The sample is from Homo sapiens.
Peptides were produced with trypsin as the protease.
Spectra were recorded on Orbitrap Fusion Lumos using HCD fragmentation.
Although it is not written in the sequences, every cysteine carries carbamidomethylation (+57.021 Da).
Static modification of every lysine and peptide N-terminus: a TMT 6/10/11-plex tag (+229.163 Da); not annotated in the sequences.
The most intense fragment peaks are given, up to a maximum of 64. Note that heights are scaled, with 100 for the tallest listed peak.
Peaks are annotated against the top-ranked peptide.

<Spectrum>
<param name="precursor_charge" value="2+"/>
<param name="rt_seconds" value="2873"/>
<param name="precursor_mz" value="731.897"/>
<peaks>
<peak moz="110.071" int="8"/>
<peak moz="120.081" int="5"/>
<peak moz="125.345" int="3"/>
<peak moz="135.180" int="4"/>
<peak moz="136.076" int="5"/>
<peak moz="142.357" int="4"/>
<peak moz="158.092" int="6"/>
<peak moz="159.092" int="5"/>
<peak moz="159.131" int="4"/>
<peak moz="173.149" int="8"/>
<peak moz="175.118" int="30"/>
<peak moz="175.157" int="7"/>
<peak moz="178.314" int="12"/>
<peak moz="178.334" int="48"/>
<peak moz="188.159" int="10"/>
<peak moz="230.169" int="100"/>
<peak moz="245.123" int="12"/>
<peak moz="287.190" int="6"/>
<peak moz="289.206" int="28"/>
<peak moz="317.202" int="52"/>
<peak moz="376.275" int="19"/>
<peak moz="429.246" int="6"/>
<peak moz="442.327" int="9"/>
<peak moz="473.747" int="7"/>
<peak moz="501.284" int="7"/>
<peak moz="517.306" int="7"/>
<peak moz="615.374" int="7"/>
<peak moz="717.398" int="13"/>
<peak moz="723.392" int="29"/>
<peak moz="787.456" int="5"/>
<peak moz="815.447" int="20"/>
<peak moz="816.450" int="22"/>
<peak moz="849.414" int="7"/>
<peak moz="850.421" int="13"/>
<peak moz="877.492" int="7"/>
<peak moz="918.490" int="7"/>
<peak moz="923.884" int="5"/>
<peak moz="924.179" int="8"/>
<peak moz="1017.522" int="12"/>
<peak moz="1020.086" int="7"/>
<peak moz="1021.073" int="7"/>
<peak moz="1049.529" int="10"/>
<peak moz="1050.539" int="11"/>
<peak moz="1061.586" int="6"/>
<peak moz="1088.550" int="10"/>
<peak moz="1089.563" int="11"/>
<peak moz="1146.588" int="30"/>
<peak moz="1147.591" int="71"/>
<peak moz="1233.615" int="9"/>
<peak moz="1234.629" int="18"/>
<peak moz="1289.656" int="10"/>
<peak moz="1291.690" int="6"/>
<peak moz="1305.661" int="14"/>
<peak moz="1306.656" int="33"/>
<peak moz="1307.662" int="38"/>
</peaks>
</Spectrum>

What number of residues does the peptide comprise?
12 residues long.

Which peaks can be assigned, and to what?
  175.118 y1 +R
  517.306 y5
  849.414 y8 +SNM
  1049.529 y10 +SI
  1146.588 y11 +P
  317.202 b1 +S
  501.284 b3 +PS
  815.447 b6 +ISN
  1017.522 b8 +MA
  1088.550 b9 +A
  158.092 y1-NH3
  245.123 y2-NH3
  429.246 y4-NH3
  289.206 a1
  723.392 parent-NH3^2
  230.169 intact tag
  1050.539 y10 isotope

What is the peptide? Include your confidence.
SPSISNMAALSR (prob. 99%)

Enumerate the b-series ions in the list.
b1, b3, b6, b8 and b9.

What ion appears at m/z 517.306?
Peak m/z 517.306 -> y5: the last 5 residues (AALSR), charge 1+.

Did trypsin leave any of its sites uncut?
It has none.

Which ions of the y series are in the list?
y1, y5, y8, y10 and y11.